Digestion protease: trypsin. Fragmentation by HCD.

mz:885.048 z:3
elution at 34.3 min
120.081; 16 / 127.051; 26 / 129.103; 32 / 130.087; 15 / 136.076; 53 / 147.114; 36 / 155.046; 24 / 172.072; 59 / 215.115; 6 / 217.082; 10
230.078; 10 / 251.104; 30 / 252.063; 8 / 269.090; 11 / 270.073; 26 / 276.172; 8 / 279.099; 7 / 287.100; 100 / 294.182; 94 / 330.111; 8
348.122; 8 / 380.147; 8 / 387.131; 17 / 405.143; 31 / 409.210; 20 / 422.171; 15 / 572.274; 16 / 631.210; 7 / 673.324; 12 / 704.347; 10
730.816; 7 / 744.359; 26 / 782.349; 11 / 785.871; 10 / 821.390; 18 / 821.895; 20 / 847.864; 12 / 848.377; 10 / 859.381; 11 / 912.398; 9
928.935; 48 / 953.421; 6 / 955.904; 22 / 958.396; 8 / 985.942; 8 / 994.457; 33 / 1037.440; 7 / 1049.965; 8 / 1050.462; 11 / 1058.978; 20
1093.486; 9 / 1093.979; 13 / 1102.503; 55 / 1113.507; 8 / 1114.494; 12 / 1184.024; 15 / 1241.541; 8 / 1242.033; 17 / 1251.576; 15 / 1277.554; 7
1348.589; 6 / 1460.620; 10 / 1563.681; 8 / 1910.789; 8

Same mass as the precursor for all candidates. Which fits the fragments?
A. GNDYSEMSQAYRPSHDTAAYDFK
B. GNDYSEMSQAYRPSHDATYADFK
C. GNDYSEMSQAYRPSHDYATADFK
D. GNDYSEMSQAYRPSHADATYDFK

Candidate D, GNDYSEMSQAYRPSHADATYDFK. The b and y ions that match come to 16 for A, 16 for B, 15 for C and 18 for D.

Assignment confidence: very high, 99%
Marked peaks: Imm-F 120.081; y1-H2O 129.103; y1-NH3 130.087; Imm-Y 136.076; y1 147.114; b2-NH3 155.046; b2 172.072; int SE 217.082; int ND 230.078; int YS 251.104; b3-H2O 269.090; b3-NH3 270.073; y2-H2O 276.172; int DY 279.099; b3 287.100; y2 294.182; int SEM-H2O 330.111; int SEM 348.122; int YSE 380.147; y3 409.210; y4 572.274; y5 673.324; y6 744.359; y13^2 785.871; y14^2 821.390; y14^2 iso1 821.895; y7 859.381; y16^2 928.935; y17-NH3^2 985.942; y17^2 994.457; y18-H2O^2 1049.965; y9-NH3 1050.462; y18^2 1058.978; y19-H2O^2 1093.486; y19-NH3^2 1093.979; y19^2 1102.503; y20^2 1184.024; y21^2 1241.541; y21^2 iso1 1242.033; y11 1251.576